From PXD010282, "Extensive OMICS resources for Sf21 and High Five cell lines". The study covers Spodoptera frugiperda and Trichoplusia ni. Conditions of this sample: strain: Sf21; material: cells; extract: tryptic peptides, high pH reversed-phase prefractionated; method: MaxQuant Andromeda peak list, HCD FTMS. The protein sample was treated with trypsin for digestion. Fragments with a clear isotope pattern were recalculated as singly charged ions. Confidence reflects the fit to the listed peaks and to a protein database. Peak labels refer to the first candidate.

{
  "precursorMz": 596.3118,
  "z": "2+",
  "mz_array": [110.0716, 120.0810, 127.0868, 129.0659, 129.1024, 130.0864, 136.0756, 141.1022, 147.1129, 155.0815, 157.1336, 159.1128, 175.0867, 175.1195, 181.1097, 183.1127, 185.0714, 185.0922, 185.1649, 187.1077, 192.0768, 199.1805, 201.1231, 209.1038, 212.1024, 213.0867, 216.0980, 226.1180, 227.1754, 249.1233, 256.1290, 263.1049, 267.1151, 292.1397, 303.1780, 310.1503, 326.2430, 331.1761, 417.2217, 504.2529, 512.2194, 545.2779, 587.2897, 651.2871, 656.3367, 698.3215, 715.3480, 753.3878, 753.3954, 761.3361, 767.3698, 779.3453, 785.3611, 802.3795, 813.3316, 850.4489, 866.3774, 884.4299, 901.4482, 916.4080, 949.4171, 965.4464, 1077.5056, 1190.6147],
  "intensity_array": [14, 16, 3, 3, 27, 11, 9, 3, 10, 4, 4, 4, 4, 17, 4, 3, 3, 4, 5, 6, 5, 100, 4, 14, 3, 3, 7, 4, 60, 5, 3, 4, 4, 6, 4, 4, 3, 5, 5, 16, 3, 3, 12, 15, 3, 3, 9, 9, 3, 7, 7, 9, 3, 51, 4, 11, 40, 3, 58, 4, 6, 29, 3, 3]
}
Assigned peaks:
- y1, 175.1195
- y2, 303.1780
- y3, 417.2217
- y4, 504.2529
- y5, 651.2871
- y6, 779.3453
- y7, 866.3774
- y8, 965.4464
- b2, 227.1754
- b3, 326.2430
- y5-CH4SO, 587.2897
- y6-CH4SO, 715.3480
- y6-H2O, 761.3361
- y7-CH4SO, 802.3795
- y8-CH4SO, 901.4482
- a2, 199.1805
- int(VS-CO), 159.1128
- int(VS), 187.1077
- int(SQ), 216.0980
Peptide: LIVSQM(+15.99)SNQR (confidence 0.99)
Mods: oxidation on M6
Calculated mass: 1190.6078 Da
Precursor error: +1.1 ppm
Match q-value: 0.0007
Observed mass: 1190.609 Da
Stretches of unproven order: none